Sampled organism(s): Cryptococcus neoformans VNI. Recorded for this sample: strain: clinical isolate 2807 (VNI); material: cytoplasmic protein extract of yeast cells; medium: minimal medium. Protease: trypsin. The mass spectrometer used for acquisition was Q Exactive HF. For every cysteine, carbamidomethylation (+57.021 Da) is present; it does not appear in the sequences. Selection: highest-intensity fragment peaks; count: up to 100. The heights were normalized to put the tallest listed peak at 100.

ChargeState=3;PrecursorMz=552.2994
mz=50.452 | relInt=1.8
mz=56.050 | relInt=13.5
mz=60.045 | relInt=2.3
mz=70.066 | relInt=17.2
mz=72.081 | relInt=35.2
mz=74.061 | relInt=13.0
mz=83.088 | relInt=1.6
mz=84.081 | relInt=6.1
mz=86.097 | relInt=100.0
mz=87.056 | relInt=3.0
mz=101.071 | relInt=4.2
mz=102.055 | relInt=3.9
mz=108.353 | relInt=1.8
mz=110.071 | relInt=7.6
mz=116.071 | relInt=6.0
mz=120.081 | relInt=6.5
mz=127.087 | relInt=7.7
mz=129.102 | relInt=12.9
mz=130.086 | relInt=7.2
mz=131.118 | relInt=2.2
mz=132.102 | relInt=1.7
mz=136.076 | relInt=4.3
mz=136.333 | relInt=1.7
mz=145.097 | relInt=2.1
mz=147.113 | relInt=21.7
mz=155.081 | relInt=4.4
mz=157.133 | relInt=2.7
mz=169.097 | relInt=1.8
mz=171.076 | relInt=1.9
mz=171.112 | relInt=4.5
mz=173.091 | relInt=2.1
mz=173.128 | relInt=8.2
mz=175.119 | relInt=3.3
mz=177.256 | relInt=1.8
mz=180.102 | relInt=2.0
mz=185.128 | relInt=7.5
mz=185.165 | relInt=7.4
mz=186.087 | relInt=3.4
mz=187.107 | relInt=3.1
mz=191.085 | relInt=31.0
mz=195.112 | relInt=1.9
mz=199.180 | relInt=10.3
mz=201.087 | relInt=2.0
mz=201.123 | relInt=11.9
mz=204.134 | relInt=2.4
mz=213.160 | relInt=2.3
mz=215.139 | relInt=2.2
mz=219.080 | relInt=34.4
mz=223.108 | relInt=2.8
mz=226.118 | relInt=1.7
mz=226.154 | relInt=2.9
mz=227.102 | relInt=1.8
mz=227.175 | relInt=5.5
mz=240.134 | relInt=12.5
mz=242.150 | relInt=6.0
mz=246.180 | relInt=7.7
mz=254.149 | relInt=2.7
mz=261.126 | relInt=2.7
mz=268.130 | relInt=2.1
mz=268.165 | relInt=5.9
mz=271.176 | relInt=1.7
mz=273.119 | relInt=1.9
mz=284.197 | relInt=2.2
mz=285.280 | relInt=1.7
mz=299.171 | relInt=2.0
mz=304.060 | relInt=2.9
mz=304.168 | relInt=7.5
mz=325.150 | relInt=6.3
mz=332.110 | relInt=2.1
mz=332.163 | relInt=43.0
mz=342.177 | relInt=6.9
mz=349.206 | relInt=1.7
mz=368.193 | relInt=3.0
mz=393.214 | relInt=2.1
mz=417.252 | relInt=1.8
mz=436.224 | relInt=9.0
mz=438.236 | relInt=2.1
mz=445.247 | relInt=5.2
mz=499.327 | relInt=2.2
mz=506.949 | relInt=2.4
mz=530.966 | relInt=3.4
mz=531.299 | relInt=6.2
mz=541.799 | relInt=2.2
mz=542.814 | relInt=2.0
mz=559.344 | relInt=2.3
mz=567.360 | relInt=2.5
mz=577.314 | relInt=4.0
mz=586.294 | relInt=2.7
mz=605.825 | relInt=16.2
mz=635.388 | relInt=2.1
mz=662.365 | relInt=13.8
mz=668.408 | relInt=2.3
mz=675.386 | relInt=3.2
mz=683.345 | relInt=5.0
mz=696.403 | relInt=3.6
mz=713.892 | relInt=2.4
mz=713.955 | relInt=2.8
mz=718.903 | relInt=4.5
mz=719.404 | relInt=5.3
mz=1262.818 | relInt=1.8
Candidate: unidentified
Precursor neutral mass: 1653.876 Da